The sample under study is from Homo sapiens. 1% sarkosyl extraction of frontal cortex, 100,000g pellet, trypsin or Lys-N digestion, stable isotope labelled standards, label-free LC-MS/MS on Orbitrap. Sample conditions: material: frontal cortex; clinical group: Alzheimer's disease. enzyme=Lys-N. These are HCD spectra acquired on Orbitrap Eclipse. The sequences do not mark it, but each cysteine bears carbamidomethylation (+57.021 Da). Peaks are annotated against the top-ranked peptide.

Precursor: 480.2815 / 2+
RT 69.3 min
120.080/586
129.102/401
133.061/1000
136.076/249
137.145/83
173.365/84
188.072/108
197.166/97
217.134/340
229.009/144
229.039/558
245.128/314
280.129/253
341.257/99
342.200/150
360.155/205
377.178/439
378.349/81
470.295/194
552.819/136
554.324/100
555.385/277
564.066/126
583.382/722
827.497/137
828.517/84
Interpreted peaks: {"133.061": "y1", "280.129": "y2", "377.178": "y3", "341.257": "b3", "470.295": "b4", "583.382": "b5", "827.497": "b7", "360.155": "y3-NH3", "555.385": "a5", "217.134": "int. PF-CO", "245.128": "int. PF", "342.200": "int. IVE", "120.080": "imm(F)"}
Best match: KIVEIPFN (confidence 99%)
PTMs: none
Precursor mass error: -0.3 ppm
Precursor neutral mass: 958.548 Da
Termini: one end was not made by the enzyme